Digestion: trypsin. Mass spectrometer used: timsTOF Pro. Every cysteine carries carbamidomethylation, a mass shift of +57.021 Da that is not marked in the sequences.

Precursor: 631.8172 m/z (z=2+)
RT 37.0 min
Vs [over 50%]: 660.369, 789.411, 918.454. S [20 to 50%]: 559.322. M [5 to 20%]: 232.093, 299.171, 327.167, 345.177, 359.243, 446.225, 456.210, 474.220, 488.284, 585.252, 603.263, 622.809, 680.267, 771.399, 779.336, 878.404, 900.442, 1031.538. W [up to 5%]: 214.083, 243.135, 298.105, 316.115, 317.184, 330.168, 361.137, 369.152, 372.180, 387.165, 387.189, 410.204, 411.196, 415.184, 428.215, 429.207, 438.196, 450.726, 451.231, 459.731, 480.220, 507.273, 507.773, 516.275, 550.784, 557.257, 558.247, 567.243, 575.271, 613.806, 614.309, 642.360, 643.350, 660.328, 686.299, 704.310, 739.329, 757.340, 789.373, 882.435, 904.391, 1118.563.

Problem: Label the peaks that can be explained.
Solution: b3-H2O at 214.083, b3 at 232.093, int LE at 243.135, a4 at 317.184, b4-H2O at 327.167, int SLE at 330.168, b4 at 345.177, y3 at 359.243, int LEE at 372.180, int GSLE at 387.189, a5 at 446.225, y8-H2O 2+ at 450.726, b5-H2O at 456.210, y8 2+ at 459.731, b5 at 474.220, y4 at 488.284, y9-H2O 2+ at 507.273, y9-H2O 2+ isotope at 507.773, y9 2+ at 516.275, y10-H2O 2+ at 550.784, y5 at 559.322, a6 at 575.271, b6-H2O at 585.252, b6 at 603.263, precursor-H2O 2+ at 622.809, y6-H2O at 642.360, y6 at 660.369, b7-H2O at 686.299, b7 at 704.310, b8-H2O at 757.340, y7-H2O at 771.399, y7 at 789.411, y8-H2O at 900.442, b9 at 904.391, y8 at 918.454, y9 at 1031.538, y10 at 1118.563

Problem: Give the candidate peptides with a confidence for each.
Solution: SGSLEETAEAIR (prob. 99%)
Probable co-eluting peptide: EAWVVETCDR (2+, m/z 632.79): b3 at 387.165, y5 at 680.267, y6 at 779.336, y7 at 878.404